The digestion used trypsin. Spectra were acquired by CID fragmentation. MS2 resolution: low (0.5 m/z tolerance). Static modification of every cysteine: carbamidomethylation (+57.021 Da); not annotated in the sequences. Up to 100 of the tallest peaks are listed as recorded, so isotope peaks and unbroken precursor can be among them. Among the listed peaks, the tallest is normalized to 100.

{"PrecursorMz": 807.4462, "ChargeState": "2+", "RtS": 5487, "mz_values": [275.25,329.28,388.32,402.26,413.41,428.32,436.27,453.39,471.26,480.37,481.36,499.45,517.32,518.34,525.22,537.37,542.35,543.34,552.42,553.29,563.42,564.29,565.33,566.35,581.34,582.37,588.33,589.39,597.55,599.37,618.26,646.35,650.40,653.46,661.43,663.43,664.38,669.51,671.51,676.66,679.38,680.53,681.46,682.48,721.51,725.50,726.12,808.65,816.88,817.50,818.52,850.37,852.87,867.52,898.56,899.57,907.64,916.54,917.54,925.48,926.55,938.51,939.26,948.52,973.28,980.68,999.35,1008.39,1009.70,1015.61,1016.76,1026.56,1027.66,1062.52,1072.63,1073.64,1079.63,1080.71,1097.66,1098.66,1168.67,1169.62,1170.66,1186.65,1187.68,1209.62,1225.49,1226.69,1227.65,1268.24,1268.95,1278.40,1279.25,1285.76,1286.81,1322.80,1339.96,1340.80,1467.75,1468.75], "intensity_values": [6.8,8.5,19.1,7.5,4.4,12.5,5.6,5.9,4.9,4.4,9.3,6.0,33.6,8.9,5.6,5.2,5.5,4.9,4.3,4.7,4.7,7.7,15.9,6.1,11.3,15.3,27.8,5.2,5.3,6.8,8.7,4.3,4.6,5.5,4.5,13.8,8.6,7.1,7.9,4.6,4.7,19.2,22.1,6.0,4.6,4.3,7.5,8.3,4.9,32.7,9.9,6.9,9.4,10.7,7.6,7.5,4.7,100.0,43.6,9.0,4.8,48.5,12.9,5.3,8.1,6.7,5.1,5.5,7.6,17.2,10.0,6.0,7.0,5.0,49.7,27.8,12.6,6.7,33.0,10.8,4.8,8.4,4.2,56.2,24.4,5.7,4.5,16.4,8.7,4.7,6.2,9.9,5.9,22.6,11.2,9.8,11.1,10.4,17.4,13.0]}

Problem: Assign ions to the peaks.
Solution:
  275.25 y2 +QK
  388.32 y3 +I
  517.32 y4 +E
  588.33 y5 +A
  817.50 y7 +QT
  916.54 y8 +V
  1015.61 y9 +V
  1072.63 y10 +G
  1186.65 y11 +N
  1285.76 y12 +V
  329.28 b3 +SLQ
  428.32 b4 +V
  542.35 b5 +N
  599.37 b6 +G
  925.48 b9 +VVQ
  1026.56 b10 +T
  1097.66 b11 +A
  1226.69 b12 +E
  1467.75 b14 +IQ
  898.56 y8-H2O
  1168.67 y11-H2O
  1169.62 y11-NH3
  525.22 b5-NH3
  581.34 b6-H2O
  582.37 b6-NH3
  681.46 b7-NH3
  907.64 b9-H2O
  1079.63 b11-H2O
  1209.62 b12-NH3
  1322.80 b13-NH3
  518.34 y4 iso1
  589.39 y5 iso1
  682.48 b7-NH3 iso1
  818.52 y7 iso1
  917.54 y8 iso1
  926.55 b9 iso1
  1016.76 y9 iso1
  1073.64 y10 iso1
  1098.66 b11 iso1
  1170.66 y11-NH3 iso1
  1187.68 y11 iso1
  1227.65 b12 iso1
  1286.81 y12 iso1
  1468.75 b14 iso1

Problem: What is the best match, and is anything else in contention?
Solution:
* SLQVNGVVQTAEIQK (0.99)